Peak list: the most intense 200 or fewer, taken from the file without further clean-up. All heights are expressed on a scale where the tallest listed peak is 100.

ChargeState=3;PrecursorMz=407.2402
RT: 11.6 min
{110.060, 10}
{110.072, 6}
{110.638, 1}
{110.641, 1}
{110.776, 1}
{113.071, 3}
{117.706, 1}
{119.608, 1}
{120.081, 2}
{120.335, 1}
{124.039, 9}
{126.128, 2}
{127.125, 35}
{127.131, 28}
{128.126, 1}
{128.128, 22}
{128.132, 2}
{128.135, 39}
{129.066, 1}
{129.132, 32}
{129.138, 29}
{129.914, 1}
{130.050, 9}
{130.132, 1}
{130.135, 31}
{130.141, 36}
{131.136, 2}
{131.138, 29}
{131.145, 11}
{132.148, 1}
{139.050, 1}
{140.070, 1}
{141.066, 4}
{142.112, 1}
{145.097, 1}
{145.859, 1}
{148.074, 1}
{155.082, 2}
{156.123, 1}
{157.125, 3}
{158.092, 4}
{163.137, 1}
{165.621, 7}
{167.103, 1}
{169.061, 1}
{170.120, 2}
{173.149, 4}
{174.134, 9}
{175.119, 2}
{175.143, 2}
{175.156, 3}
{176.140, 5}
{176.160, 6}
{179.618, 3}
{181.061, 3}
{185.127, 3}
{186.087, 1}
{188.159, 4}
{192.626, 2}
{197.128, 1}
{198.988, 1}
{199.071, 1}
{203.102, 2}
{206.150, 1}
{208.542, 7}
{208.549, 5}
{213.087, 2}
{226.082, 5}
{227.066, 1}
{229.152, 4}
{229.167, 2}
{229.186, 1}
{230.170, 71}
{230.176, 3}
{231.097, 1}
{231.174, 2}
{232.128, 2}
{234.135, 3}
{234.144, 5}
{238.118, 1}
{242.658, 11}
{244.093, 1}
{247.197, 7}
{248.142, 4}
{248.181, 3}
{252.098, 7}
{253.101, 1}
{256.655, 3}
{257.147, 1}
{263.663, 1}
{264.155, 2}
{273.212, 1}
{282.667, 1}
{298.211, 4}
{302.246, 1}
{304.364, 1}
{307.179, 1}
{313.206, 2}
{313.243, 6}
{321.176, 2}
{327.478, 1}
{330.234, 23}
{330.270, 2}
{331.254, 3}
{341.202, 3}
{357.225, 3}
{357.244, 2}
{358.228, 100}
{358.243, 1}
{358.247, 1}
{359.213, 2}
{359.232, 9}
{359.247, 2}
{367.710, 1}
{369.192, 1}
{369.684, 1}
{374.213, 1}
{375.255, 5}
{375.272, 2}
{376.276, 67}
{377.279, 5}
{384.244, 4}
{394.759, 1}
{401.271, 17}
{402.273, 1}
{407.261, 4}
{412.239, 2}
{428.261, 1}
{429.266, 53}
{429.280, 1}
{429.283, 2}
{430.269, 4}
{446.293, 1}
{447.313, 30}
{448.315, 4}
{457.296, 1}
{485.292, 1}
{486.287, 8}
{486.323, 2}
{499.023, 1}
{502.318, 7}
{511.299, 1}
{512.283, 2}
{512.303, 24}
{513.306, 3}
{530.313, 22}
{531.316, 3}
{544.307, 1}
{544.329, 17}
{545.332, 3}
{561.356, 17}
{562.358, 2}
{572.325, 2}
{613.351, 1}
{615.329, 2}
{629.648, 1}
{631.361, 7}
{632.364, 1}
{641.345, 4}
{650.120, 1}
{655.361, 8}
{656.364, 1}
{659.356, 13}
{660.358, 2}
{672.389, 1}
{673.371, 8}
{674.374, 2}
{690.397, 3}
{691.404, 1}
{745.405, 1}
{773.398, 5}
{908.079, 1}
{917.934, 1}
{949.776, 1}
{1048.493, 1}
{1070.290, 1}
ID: (tmt)-QATENAK(tmt) [very strong]
Modified residues: a TMT 6/10/11-plex tag on the N-terminus and a TMT 6/10/11-plex tag on K7; Molecular formula: C46[13C]8H92N12[15N]2O17; Calculated mass: 1218.6974 Da; Error: +1.1 ppm; Share of listed intensity explained: 73%; Backbone bonds with an ion: 6 of 6; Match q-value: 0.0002; Neutral mass: 1218.699 Da
Peak identities: y1 (376.276), y2 (447.313), y3 (561.356), y4 (690.397), b1 (358.228), b2 (429.266), b3 (530.313), b4 (659.356), b5 (773.398), y1-17 (359.247), y3-17 (544.329), y4-18 (672.389), y4-17 (673.371), b2-17 (412.239), b3-18 (512.303), b4-18 (641.345), a1 (330.234), a2 (401.271), a3 (502.318), a4 (631.361), a5 (745.405), int. NA-28 (158.092), int. NA (186.087), int. TE-28 (203.102), int. TE-18 (213.087), int. EN-18 (226.082), int. TE (231.097), int. EN (244.093), intact tag (230.170), tag reporter (126.128), tag reporter (127.125), tag reporter (127.131), tag reporter (128.126), tag reporter (128.128), tag reporter (128.132), tag reporter (128.135), tag reporter (129.132), tag reporter (129.138), tag reporter (130.132), tag reporter (130.135), tag reporter (130.141), tag reporter (131.136), tag reporter (131.138), tag reporter (131.145), tag reporter iso1 (132.148), intact tag iso1 (231.174), y1 iso1 (377.279), a2 iso1 (402.273), b2 iso1 (430.269), y2 iso1 (448.315), b3-18 iso1 (513.306), b3 iso1 (531.316), y3-17 iso1 (545.332), y3 iso1 (562.358), a4 iso1 (632.364), b4 iso1 (660.358), y4-17 iso1 (674.374), y4 iso1 (691.404)

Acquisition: Sample species: Homo sapiens. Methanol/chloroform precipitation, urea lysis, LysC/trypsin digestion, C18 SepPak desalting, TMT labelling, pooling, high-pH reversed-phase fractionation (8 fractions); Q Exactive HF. Recorded for this sample: run type: fraction series; material: cells; fraction: 3. Proteolytic enzyme: trypsin. Spectra were recorded on Q Exactive HF using HCD fragmentation.